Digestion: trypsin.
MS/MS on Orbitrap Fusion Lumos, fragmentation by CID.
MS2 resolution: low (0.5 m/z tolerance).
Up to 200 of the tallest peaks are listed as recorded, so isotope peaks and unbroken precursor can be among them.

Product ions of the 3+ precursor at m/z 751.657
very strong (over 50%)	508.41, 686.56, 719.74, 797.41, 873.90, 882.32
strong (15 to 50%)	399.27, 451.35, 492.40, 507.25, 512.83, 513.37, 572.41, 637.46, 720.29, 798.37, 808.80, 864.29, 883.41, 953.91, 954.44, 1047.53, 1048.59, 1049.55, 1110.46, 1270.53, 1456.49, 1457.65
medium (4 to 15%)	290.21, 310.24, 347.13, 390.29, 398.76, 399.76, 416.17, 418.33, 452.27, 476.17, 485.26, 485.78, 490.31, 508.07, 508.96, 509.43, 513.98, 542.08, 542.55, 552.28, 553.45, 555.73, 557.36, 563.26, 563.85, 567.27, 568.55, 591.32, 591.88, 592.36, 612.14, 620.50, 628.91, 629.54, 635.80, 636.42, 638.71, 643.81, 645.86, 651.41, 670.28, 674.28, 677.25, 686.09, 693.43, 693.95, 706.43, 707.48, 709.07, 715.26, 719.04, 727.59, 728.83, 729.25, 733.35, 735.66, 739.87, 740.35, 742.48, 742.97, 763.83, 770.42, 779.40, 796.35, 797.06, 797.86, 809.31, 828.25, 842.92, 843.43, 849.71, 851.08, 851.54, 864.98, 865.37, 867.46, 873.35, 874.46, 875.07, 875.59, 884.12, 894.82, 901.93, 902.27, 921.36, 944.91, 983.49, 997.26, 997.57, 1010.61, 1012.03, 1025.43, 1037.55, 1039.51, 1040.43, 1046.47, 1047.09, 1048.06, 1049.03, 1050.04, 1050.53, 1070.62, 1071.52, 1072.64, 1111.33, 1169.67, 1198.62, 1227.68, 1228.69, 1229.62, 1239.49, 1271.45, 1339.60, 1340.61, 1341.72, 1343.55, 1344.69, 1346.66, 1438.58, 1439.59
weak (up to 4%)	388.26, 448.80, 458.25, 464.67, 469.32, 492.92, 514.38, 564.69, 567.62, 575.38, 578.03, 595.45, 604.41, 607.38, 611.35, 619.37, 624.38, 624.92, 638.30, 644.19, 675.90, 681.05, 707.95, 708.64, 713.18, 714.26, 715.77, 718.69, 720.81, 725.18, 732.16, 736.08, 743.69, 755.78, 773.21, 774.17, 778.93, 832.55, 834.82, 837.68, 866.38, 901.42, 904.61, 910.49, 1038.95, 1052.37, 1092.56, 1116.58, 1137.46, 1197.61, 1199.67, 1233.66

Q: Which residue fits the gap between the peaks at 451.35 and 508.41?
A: The interval measures 57.06 and matches glycine (G), residue mass 57.02.

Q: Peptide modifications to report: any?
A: Yes - carbamidomethylation on C1, carbamidomethylation on C4, carbamidomethylation on C10, carbamidomethylation on C13 and a TMTpro tag on K16.

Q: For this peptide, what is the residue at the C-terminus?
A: K, that is, lysine.

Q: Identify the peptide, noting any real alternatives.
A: C(cam)SVC(cam)PDYDLC(cam)SVC(cam)EGK(tmtpro) (firm)

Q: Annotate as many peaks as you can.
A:
m/z 508.41: y2
m/z 719.74: b12-H2O(2+)
m/z 686.56: y9(2+)
m/z 882.32: b7
m/z 797.41: y4
m/z 399.27: y4(2+)
m/z 572.41: y7(2+)
m/z 451.35: y1
m/z 1456.49: b12
m/z 507.25: b4
m/z 1110.46: b9
m/z 637.46: y3
m/z 1457.65: b12 M+1
m/z 1270.53: b10
m/z 883.41: b7 M+1
m/z 808.80: b13(2+)
m/z 492.40: y6(2+)
m/z 953.91: y13(2+)
m/z 728.83: b12(2+)
m/z 1047.09: y15(2+)
m/z 1111.33: b9 M+1
m/z 508.07: b4 M+1
m/z 873.35: b14(2+)
m/z 347.13: b3
m/z 1271.45: b10 M+1
m/z 1438.58: b12-H2O
m/z 452.27: y1 M+1
m/z 983.49: y6
m/z 1439.59: b12-H2O M+1
m/z 638.30: y3 M+1

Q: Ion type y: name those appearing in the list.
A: y1, y2, y3, y4, y6, y7, y9, y13 and y15.